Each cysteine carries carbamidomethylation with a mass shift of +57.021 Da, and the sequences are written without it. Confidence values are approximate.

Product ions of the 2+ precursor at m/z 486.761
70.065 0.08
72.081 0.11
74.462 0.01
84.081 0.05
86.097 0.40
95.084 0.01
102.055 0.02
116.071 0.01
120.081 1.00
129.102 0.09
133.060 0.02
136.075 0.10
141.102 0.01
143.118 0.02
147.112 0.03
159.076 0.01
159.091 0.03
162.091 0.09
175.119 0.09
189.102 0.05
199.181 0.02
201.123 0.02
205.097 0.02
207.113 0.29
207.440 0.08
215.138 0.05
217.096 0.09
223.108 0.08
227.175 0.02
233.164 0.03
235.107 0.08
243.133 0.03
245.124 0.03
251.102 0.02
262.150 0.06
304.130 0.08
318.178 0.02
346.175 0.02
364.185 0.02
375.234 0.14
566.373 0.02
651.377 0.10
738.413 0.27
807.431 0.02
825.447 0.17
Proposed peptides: {"FSSYLLSR": "very high"}
Calculated mass: 971.5076 Da | Matched intensity: 78% | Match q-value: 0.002 | Organism: Homo sapiens | Observed mass: 971.507 Da
Marked peaks:
175.119: y1
262.150: y2
375.234: y3
651.377: y5
738.413: y6
825.447: y7
235.107: b2
245.124: y2-NH3
807.431: y7-H2O
217.096: b2-H2O
304.130: b3-H2O
207.113: a2
199.181: int LL-CO
201.123: int LS
223.108: int SY-CO
227.175: int LL
251.102: int SY
346.175: int SYL-H2O
364.185: int SYL
86.097: imm. L/I
120.081: imm. F
136.075: imm. Y

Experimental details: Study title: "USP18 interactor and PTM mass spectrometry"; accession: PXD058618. The sample was taken from Homo sapiens. Conditions of this sample: strain: HEK293T; material: cells (immunoprecipitate gel band); extract: anti-FLAG immunoprecipitation. Enzyme: trypsin. MS/MS on Q Exactive HF, fragmentation by HCD.